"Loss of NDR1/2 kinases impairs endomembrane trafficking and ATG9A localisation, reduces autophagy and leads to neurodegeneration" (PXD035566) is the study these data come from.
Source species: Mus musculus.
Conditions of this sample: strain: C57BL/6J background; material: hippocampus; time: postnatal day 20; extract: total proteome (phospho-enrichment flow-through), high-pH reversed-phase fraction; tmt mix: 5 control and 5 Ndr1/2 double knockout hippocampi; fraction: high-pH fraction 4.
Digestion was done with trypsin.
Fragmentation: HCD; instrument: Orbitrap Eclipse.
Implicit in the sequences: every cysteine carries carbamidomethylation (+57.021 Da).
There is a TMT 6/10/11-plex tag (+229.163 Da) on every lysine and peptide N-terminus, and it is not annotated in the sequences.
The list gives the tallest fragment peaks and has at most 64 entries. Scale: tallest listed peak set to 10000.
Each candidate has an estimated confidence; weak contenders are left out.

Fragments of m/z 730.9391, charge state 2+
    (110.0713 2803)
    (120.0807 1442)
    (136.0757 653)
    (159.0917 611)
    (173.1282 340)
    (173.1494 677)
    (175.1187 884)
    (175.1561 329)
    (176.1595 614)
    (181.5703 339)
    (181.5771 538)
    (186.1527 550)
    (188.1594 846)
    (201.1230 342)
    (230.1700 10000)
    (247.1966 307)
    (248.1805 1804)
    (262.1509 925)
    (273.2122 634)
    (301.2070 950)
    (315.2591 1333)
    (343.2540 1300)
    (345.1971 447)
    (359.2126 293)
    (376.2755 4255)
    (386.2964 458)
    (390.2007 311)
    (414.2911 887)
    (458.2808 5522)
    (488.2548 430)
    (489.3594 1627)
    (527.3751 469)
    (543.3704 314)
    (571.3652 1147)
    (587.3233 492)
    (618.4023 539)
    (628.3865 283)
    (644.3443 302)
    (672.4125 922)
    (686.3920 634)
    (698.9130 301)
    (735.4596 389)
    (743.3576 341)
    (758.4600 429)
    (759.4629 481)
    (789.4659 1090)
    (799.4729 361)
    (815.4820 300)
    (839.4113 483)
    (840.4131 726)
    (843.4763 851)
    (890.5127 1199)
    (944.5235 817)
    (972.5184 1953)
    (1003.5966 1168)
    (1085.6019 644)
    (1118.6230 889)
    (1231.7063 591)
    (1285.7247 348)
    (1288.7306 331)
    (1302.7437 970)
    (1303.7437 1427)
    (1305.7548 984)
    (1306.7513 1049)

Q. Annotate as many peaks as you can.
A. 376.2755 y1 | 489.3594 y2 | 618.4023 y3 | 789.4659 y5 | 890.5127 y6 | 1003.5966 y7 | 1118.6230 y8 | 343.2540 b1 | 458.2808 b2 | 571.3652 b3 | 672.4125 b4 | 843.4763 b6 | 972.5184 b7 | 1085.6019 b8 | 315.2591 a1 | 543.3704 a3 | 815.4820 a6 | 944.5235 a7 | 230.1700 tag ion

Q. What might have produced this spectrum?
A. LDLTGNEIK
Probability correct: 0.99
Alternatives: none

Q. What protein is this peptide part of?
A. Leucine-rich repeat transmembrane neuronal protein 2 (Lrrtm2, Q8BGA3), residues 258 to 266.

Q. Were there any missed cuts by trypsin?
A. No missed sites.